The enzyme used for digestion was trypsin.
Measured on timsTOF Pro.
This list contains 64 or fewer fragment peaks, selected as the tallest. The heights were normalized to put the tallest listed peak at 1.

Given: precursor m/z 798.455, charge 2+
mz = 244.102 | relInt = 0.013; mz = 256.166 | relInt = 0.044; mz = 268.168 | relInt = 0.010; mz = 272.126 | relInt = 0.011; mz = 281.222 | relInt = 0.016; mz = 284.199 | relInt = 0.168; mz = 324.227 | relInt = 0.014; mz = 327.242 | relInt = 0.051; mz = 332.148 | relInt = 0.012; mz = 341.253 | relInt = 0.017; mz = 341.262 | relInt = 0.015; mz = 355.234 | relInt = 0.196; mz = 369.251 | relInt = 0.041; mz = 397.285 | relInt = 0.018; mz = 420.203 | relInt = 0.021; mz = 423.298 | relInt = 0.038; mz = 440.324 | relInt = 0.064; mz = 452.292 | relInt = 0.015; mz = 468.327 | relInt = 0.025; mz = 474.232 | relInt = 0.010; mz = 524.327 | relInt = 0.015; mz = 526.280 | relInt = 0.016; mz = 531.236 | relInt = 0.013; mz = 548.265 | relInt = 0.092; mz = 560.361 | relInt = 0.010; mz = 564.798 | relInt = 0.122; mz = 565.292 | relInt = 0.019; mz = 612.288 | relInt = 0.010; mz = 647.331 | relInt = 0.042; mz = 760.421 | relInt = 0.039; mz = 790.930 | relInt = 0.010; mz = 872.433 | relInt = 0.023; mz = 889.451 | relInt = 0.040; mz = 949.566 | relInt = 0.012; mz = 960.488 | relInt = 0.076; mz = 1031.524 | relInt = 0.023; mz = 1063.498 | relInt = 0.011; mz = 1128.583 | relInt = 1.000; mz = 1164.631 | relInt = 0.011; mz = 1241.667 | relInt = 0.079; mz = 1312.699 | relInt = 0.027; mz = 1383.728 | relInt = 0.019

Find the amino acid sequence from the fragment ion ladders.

For the precursor at m/z 798.455 in charge state 2+, the neutral mass is 1594.895 Da.

From the C-terminus, the y series, with water plus one proton (19.018) as its origin:
y? 420.203: +401.185 = an unread stretch
y? 548.265: +128.062 = Q
y? 647.331: +99.066 = V
y? 760.421: +113.090 = L/I
y? 889.451: +129.030 = E
y? 960.488: +71.037 = A
y? 1031.524: +71.036 = A
y? 1128.583: +97.059 = P
y? 1241.667: +113.084 = L/I
y? 1312.699: +71.032 = A
y? 1383.728: +71.029 = A
The whole peptide (MH+) lies 212.17 above the last y ion, matching an unread stretch

The b ions, taken from the N-terminus, build up from a proton (1.007):
b? 284.199: +283.192 = an unread stretch
b? 355.234: +71.035 = A
b? 949.566: +594.332 = an unread stretch

That gives {212.17}AALPAAELVQ{401.185}; these steps do not settle the rest. Read L as L or I.

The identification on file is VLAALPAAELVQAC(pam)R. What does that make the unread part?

Gap 212.17 -> VL (212.152)
Gap 401.185 -> AC(pam)R (401.185)
Peptide mass: 1594.886 Da (calculated).

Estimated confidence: 99%
What each peak is:
- 256.166: int LAA
- 272.126: int AAE
- 284.199: b3
- 327.242: a4
- 355.234: b4
- 369.251: int LAAL
- 420.203: y3
- 531.236: y4-NH3
- 548.265: y4
- 564.798: y10^2
- 647.331: y5
- 760.421: y6
- 872.433: y7-NH3
- 889.451: y7
- 949.566: b10
- 960.488: y8
- 1031.524: y9
- 1128.583: y10
- 1241.667: y11
- 1312.699: y12
- 1383.728: y13